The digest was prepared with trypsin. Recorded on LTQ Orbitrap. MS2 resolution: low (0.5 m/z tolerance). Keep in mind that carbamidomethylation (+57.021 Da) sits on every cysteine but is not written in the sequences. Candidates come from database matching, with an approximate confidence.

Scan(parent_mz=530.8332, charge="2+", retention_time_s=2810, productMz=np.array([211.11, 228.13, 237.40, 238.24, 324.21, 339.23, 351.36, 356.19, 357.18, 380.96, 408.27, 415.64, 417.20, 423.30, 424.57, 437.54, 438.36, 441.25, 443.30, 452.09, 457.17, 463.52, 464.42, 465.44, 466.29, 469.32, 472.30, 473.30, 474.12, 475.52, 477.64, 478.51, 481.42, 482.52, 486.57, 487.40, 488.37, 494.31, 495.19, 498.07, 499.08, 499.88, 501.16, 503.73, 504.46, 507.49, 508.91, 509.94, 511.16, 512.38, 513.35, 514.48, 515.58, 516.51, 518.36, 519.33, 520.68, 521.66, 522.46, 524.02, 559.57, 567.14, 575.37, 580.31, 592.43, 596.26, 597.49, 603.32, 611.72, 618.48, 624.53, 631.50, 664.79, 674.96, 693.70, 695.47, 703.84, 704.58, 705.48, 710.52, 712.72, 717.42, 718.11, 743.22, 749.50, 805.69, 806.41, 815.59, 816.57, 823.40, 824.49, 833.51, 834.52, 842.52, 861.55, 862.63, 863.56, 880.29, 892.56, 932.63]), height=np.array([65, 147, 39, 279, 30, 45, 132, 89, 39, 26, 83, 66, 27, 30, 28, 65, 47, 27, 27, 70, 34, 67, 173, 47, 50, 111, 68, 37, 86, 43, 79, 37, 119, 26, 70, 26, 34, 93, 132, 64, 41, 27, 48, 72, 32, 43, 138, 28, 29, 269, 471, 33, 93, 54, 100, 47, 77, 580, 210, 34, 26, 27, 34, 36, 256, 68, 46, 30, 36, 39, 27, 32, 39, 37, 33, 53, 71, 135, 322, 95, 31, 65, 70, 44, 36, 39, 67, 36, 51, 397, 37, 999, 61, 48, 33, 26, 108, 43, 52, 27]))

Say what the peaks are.
- y2+ +GR(+6), 238.24
- y3+ +L, 351.36
- y4+ +L, 464.42
- y5+ +Q, 592.43
- y6+ +I, 705.48
- y7+ +Q, 833.51
- y8++ +Q, 481.42
- b2+ +VQ, 228.13
- b3+ +Q, 356.19
- b4+ +I, 469.32
- b6+ +QL, 710.52
- b7+ +L, 823.40
- y5-NH3+, 575.37
- y7-NH3+, 816.57
- b2-NH3+, 211.11
- b3-NH3+, 339.23
- b5-NH3+, 580.31
- b8-NH3+, 863.56
- p-H2O++, 521.66
- y4+ iso1, 465.44
- b7+ iso1, 824.49
- y7+ iso1, 834.52

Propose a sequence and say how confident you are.
VQQIQLLGR(+6)
Probability: 99%

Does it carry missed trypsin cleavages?
Count: 0.

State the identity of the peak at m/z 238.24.
Ion: y2+. m/z: 238.24. Corresponds to the last 2 residues (GR), charge 1+.